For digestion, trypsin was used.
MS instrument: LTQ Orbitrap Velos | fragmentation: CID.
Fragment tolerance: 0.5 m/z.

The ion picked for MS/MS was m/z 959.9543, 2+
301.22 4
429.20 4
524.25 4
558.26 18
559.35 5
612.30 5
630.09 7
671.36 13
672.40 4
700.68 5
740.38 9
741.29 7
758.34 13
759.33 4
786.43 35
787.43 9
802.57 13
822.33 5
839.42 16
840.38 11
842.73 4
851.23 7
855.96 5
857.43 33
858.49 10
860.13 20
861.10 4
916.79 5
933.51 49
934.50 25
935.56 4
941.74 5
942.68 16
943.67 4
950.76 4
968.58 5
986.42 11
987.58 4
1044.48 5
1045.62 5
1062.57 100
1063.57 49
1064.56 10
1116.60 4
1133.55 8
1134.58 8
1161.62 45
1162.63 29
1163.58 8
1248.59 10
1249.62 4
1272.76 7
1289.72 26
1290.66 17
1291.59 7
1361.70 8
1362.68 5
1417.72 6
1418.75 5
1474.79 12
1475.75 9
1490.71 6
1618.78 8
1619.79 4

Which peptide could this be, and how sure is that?
* SLDEGQQVEFDIEQGPK [secure, 99%]

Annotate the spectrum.
y_9 1062.57 | y_8 933.51 | y_9 M+1 1063.57 | y_10 1161.62 | y_7 786.43 | b_8 857.43 | y_10 M+1 1162.63 | y_11 1289.72 | y_8 M+1 934.50 | y_15++ 860.13 | y_5 558.26 | y_11 M+1 1290.66 | b_8-H2O 839.42 | y_6 671.36 | b_7 758.34 | y_14++ 802.57 | y_13 1474.79 | b_9 986.42 | b_11 1248.59 | b_8 M+1 858.49 | b_7-H2O 740.38 | y_13 M+1 1475.75 | y_7 M+1 787.43 | b_12 1361.70 | b_14 1618.78 | b_10 1133.55 | b_13 1490.71 | y_12 1417.72 | b_6-H2O 612.30 | y_9-NH3 1045.62 | y_5 M+1 559.35 | y_9-H2O 1044.48 | b_12 M+1 1362.68 | y_12 M+1 1418.75 | b_9-H2O 968.58 | b_11 M+1 1249.62 | y_4 429.20 | b_10-NH3 1116.60 | b_9 M+1 987.58 | b_14 M+1 1619.79 | y_6 M+1 672.40 | b_7 M+1 759.33 | y_3 301.22

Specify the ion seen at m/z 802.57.
Peak m/z 802.57 -> y_14++: the last 14 residues (EGQQVEFDIEQGPK), charge 2+.

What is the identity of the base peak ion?
m/z 1062.57 is due to y_9, that is, the last 9 residues (EFDIEQGPK), charge 1+.

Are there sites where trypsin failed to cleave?
No missed cleavages.

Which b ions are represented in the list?
b7, b8, b9, b10, b11, b12, b13 and b14.